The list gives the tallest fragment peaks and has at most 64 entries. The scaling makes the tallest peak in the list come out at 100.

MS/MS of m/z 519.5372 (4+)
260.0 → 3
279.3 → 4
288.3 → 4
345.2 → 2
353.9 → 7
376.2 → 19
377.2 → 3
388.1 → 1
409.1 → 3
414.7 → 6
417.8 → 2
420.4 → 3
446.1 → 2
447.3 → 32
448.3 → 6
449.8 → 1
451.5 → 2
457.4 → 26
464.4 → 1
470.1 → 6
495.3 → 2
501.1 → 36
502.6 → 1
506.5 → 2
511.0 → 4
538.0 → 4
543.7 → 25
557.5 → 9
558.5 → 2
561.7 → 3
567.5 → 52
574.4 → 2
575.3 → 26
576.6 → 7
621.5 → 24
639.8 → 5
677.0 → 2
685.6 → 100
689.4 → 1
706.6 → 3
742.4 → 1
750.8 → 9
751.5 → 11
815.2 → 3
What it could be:
1. (tmt)-ERLEQDLQQMQAK(tmt) (secure)
Modified residues: a TMT 6/10/11-plex tag on the N-terminus and a TMT 6/10/11-plex tag on K13 | Formula: C82[13C]8H153N23[15N]2O28S | Monoisotopic mass: 2074.1247 Da | Precursor mass error: -2.4 ppm | Backbone bonds with an ion: 7 of 12 | Protein: Nucleoprotein TPR (TPR, P12270) | Residues: 1284-1296 | Taxon: Homo sapiens | Residues whose order the peaks leave open: E1-D6
Ion assignments: {"y1": 376.2, "y2": 447.3, "y3": 575.3, "y3++": 288.3, "y4": 706.6, "y4++": 353.9, "b6++": 501.1, "b7++": 557.5, "b8++": 621.5, "b9++": 685.6, "b10++": 750.8, "y1 isotope": 377.2, "y2 isotope": 448.3}

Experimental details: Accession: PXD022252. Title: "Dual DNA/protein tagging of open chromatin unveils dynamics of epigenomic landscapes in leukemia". In terms of species, the sample is from Homo sapiens. The study introduces iDAPT, a combined transposase/peroxidase method that tags DNA and proteins at accessible chromatin, and uses iDAPT-MS to identify proteins bound to open chromatin. It was applied to human leukemia cell lines, including granulocytic differentiation of acute promyelocytic leukemia cells. Conditions are multiplexed by TMT labelling within each run. Conditions of this sample: material: nuclear lysate; extract: streptavidin enrichment of biotin-tagged chromatin proteins. The digestion used trypsin. Instrument and fragmentation method: LTQ Orbitrap, CID. Expect fragment mass errors of up to 0.5 m/z.